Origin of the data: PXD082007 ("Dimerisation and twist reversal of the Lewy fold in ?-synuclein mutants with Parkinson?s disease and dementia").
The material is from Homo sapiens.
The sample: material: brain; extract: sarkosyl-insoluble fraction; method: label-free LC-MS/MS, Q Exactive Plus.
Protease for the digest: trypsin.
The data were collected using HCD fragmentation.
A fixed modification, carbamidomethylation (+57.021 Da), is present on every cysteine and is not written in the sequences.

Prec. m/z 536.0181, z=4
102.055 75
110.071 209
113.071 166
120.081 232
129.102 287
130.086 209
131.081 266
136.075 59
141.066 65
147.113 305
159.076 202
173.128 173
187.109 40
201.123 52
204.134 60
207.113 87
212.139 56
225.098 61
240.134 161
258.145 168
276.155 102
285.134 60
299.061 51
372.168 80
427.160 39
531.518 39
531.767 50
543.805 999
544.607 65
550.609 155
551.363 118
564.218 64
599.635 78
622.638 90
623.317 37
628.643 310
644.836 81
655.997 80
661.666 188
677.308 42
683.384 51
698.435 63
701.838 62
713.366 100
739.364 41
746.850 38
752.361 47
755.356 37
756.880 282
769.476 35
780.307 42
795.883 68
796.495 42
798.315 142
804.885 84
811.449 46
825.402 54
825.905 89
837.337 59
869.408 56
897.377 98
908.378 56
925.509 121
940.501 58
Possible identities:
  GTVSFHSHSDHRFLGTVEK: very strong
Theoretical neutral mass: 2140.0450 Da; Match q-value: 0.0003; Source protein: Cold shock domain-containing protein E1 (CSDE1, O75534); Taxon: Homo sapiens; Order not fixed by the main ion series: G1-T2, S9-D10, H11-L14, G15-V17
Peak labels:
102.06,imm E
110.07,imm H
120.08,imm F
129.10,y1-H2O
130.09,y1-NH3
131.08,a2
141.07,b2-H2O
147.11,y1
159.08,b2
173.13,internal TV-CO
187.11,internal VS
201.12,internal TV
225.10,internal HS
240.13,b3-H2O
258.15,b3
276.16,y2
285.13,b8^3
372.17,internal SFH
427.16,internal SHSD
531.52,prec-H2O^4
531.77,prec-NH3^4
543.81,y9^2
550.61,y14^3
599.64,y15^3
622.64,b17^3
628.64,y16^3
644.84,y11^2
661.67,y17^3
713.37,y12^2
756.88,y13^2
795.88,b14-H2O^2
804.89,b14^2